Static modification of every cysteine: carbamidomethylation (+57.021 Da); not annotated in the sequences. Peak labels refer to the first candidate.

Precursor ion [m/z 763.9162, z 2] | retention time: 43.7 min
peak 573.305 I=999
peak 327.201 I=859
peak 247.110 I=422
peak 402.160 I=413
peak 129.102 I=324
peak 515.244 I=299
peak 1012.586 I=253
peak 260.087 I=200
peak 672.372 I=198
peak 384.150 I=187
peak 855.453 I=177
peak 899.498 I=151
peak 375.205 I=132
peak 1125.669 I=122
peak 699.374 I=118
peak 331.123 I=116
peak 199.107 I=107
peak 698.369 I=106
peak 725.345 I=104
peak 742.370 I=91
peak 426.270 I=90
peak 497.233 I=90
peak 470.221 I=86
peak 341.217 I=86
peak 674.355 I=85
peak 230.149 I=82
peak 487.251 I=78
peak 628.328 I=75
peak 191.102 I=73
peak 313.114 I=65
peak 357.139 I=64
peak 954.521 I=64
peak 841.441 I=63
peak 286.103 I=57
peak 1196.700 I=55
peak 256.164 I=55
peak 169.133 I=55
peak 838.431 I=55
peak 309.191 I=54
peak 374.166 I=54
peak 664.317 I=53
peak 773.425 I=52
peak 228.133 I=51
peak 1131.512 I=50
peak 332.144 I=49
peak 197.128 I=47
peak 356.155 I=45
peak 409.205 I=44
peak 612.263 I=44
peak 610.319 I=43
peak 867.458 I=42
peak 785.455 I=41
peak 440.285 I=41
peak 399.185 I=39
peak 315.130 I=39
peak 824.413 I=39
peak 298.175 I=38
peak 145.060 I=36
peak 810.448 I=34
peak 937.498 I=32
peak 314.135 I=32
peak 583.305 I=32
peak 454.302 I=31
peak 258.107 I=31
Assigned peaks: 247.11 -> y2; 375.21 -> y3; 573.31 -> y5; 672.37 -> y6; 785.46 -> y7; 899.50 -> y8; 1012.59 -> y9; 1125.67 -> y10; 1196.70 -> y11; 145.06 -> b2; 260.09 -> b3; 331.12 -> b4; 402.16 -> b5; 515.24 -> b6; 628.33 -> b7; 742.37 -> b8; 855.45 -> b9; 954.52 -> b10; 313.11 -> b4-H2O; 384.15 -> b5-H2O; 497.23 -> b6-H2O; 610.32 -> b7-H2O; 725.35 -> b8-NH3; 838.43 -> b9-NH3; 937.50 -> b10-NH3; 374.17 -> a5; 487.25 -> a6; 169.13 -> VP-CO internal; 197.13 -> VP internal; 199.11 -> PT internal; 228.13 -> IN internal; 230.15 -> TK internal; 256.16 -> AAI internal; 258.11 -> DAA internal; 298.18 -> VPT internal; 315.13 -> GDAA internal; 327.20 -> NLV internal; 341.22 -> IIN internal; 426.27 -> VPTK internal; 440.29 -> INLV internal; 454.30 -> IINL internal
Leading candidate: SGDAAIINLVPTKPM
Reliability: near certain
Modifications: none
Matched intensity: 80%
Backbone bonds with an ion: 11 of 14
Precursor neutral mass: 1525.818 Da
Order taken from the database: S1-G2, P11-T12, P14-M15

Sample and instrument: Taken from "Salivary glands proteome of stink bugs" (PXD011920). Enzymatic digestion was performed using trypsin. Instrument | Q Exactive Plus.